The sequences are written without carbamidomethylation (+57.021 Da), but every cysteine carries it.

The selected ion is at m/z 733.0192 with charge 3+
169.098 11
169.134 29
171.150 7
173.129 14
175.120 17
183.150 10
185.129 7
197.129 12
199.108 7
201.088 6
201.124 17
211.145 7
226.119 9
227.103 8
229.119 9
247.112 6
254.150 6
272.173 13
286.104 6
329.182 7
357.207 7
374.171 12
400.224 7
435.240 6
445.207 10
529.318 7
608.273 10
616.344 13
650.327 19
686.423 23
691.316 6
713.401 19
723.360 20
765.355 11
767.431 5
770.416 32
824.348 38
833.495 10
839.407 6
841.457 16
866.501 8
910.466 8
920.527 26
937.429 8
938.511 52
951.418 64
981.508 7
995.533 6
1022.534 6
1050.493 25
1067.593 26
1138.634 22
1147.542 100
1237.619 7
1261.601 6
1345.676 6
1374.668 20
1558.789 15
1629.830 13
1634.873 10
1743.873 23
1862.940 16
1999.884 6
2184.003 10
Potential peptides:
#1 PEFAYTDLLPVGEDNTPYR, 0.99
Chemical formula: C100H145N23O33
Intensity explained: 36%
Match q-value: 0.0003
Source protein: Fumarate hydratase class I (fumB, A0ABY3Z0A9)
Species: Streptomyces rimosus
Measured neutral mass: 2196.036 Da
Order not fixed by the main ion series: P1-E2, T6-D7, G12-E13, N15-T16, P17-Y18
Peak labels:
- 175.120: y1
- 435.240: y3
- 650.327: y5
- 765.355: y6
- 951.418: y8
- 1050.493: y9
- 1147.542: y10
- 227.103: b2
- 374.171: b3
- 445.207: b4
- 608.273: b5
- 824.348: b7
- 937.429: b8
- 691.316: b6-H2O
- 199.108: a2
- 254.150: int. PVG

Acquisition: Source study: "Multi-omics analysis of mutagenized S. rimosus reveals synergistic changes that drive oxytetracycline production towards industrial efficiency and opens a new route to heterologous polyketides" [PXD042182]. This one is from Streptomyces rimosus subsp. rimosus. Sample details: material: cells. The protease here was trypsin. The instrument in this experiment was Q Exactive HF. Multiply charged fragments may be listed at their singly charged m/z, since the data were charge-deconvoluted.